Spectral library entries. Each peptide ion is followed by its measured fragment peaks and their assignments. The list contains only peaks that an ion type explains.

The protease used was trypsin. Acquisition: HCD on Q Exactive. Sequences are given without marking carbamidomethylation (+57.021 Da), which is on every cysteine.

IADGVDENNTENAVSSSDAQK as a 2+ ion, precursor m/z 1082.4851
129.102 | 4% "y1-H2O"
147.113 | 9% "y1"
157.134 | 4% "a2"
185.128 | 4% "b2"
257.161 | 4% "y2-H2O"
258.145 | 4% "y2-NH3"
272.124 | 13% "int. DGV"
275.172 | 4% "y2"
300.156 | 4% "b3"
343.161 | 16% "int. ADGV"
346.209 | 16% "y3"
357.177 | 15% "b4"
387.150 | 8% "int. DGVD"
428.253 | 18% "a5"
456.244 | 10% "b5"
461.235 | 13% "y4"
548.269 | 19% "y5"
571.273 | 8% "b6"
635.300 | 29% "y6"
700.309 | 4% "b7"
722.333 | 100% "y7"
821.401 | 33% "y8"
892.437 | 24% "y9"
981.907 | 5% "y19-NH3++"
1006.476 | 31% "y10"
1073.973 | 11% "prec-NH3++"
1135.529 | 19% "y11"
1236.574 | 24% "y12"
1350.606 | 24% "y13"
1442.629 | 7% "b14"
1464.662 | 24% "y14"
1593.690 | 14% "y15"
1708.728 | 38% "y16"
Match confidence: very high

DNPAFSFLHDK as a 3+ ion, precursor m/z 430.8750
110.072 | 43% "immonium H"
120.081 | 100% "immonium F"
129.103 | 54% "y1-H2O"
130.087 | 36% "y1-NH3"
147.113 | 48% "y1"
202.082 | 23% "a2"
213.051 | 36% "b2-NH3"
230.077 | 32% "b2"
262.139 | 18% "y2"
354.519 | 18% "y9+++"
381.187 | 23% "y3-H2O"
399.199 | 47% "y3"
512.285 | 16% "y4"
659.354 | 16% "y5"
746.381 | 32% "y6"
893.451 | 41% "y7"
964.494 | 28% "y8"
Match confidence: very high

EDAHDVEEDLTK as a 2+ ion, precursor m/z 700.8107
102.055 | 11% "a1"
110.072 | 45% "immonium H"
129.102 | 41% "y1-H2O"
130.087 | 33% "y1-NH3"
147.113 | 60% "y1"
209.102 | 13% "int. AH"
230.149 | 12% "y2-H2O"
245.076 | 17% "b2"
248.161 | 54% "y2"
361.246 | 26% "y3"
425.177 | 14% "a4"
435.161 | 13% "b4-H2O"
453.171 | 19% "b4"
543.260 | 61% "y9++"
550.188 | 19% "b5-H2O"
568.196 | 23% "b5"
578.777 | 40% "y10++"
605.310 | 13% "y5"
636.288 | 14% "y11++"
649.253 | 14% "b6-H2O"
667.264 | 17% "b6"
691.810 | 100% "prec-H2O++"
734.355 | 26% "y6"
778.303 | 12% "b7-H2O"
796.304 | 14% "b7"
833.422 | 25% "y7"
948.454 | 67% "y8"
1022.370 | 25% "b9-H2O"
1040.377 | 35% "b9"
1085.508 | 13% "y9"
1153.447 | 17% "b10"
Match confidence: very high

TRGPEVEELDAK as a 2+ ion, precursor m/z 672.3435
102.055 | 6% "immonium E"
129.103 | 32% "y1-H2O"
130.087 | 15% "y1-NH3"
147.113 | 39% "y1"
200.140 | 9% "y2-H2O"
215.139 | 21% "int. EL-CO"
218.150 | 81% "y2"
241.130 | 8% "b2-NH3"
243.134 | 16% "int. EL"
258.156 | 8% "b2"
333.178 | 18% "y3"
446.260 | 9% "y4"
449.717 | 6% "b8++"
541.276 | 7% "b5"
563.771 | 6% "b10++"
640.344 | 8% "b6"
769.383 | 21% "b7"
898.428 | 30% "b8"
983.516 | 7% "a9"
1011.513 | 13% "b9"
1086.535 | 10% "y10"
1126.539 | 100% "b10"
1197.574 | 24% "b11"
Match confidence: very high

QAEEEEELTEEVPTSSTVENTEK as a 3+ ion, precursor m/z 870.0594
102.055 | 19% "immonium E"
171.113 | 7% "int. PT-CO"
199.108 | 7% "int. PT"
213.088 | 5% "int. TE-H2O"
231.098 | 9% "int. TE"
241.082 | 7% "int. EE-H2O"
259.093 | 18% "int. EE"
360.141 | 11% "int. TEE"
491.247 | 7% "y4"
587.233 | 4% "b5"
596.789 | 39% "y11++"
620.289 | 8% "y5"
699.247 | 5% "b6-NH3"
716.274 | 6% "b6"
719.359 | 6% "y6"
820.404 | 6% "y7"
827.306 | 4% "b7-H2O"
828.291 | 5% "b7-NH3"
845.315 | 15% "b7"
907.440 | 8% "y8"
940.386 | 5% "b8-H2O"
958.401 | 14% "b8"
994.469 | 16% "y9"
1041.438 | 10% "b9-H2O"
1059.451 | 8% "b9"
1095.518 | 11% "y10"
1170.476 | 6% "b10-H2O"
1174.558 | 9% "y11-H2O"
1188.494 | 5% "b10"
1192.570 | 100% "y11"
1291.640 | 4% "y12"
1299.512 | 5% "b11-H2O"
1317.535 | 11% "b11"
Match confidence: very high